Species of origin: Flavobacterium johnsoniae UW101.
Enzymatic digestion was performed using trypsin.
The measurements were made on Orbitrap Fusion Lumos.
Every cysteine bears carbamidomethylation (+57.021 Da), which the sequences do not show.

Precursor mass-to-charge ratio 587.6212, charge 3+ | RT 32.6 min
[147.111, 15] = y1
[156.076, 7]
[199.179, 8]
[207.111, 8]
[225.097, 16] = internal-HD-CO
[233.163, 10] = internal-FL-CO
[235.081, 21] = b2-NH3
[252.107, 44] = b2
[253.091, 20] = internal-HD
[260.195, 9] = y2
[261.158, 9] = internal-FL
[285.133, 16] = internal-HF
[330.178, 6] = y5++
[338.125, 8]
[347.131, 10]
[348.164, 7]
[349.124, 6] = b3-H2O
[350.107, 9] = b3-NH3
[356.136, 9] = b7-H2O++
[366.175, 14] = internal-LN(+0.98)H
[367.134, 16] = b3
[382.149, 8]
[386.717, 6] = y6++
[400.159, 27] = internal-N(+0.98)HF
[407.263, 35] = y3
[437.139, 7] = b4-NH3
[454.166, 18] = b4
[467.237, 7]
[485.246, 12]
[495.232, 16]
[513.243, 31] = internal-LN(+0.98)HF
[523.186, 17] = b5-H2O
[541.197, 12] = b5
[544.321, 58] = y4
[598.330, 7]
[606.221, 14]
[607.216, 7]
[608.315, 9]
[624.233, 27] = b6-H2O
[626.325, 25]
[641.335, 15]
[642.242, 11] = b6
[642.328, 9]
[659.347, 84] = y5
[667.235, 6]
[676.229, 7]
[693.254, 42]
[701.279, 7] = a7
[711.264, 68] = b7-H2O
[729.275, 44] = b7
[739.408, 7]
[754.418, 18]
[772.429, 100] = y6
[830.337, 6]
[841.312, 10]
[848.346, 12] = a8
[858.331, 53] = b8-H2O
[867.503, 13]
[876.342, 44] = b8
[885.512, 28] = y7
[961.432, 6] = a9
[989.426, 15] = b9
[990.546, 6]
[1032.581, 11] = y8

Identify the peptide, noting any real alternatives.
NHDSSTSFLLN(+0.98)HFLK 98%

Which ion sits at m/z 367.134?
The annotation at m/z 367.134 is b3, which stands for the first 3 residues (NHD), charge 1+.

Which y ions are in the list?
y1, y2, y3, y4, y5, y6, y7 and y8.